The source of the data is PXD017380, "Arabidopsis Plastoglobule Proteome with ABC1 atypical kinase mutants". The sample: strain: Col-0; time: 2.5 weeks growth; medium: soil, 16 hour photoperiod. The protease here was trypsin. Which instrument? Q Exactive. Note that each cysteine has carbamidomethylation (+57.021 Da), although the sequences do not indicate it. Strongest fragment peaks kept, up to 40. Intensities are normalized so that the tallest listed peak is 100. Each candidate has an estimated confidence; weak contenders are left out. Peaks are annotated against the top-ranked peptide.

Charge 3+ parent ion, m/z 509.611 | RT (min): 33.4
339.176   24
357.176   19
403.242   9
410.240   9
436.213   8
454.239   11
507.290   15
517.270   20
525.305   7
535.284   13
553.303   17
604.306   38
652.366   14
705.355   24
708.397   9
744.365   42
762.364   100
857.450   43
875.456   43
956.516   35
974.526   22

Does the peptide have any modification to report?
No modifications to list.

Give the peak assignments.
y(4) at 517.270 | y(5) +S at 604.306 | y(6) +T at 705.355 | y(7) +G at 762.364 | y(8) +L at 875.456 | y(9) +V at 974.526 | b(3) +ELN at 357.176 | b(5) +PV at 553.303 | b(6) +V at 652.366 | y(7)-H2O at 744.365 | y(8)-H2O at 857.450 | y(9)-H2O at 956.516 | b(4)-H2O at 436.213 | b(5)-H2O at 535.284 | a(5) at 525.305 | int(NPVV) at 410.240

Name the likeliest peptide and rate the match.
ELNPVVLGTSNDLR [99%]

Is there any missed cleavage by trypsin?
Missed sites: 0.

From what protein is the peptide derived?
Protease Do-like 5, chloroplastic (DEGP5, Q9SEL7), residues 200 to 213 (not unique: other genes encoding it, 3).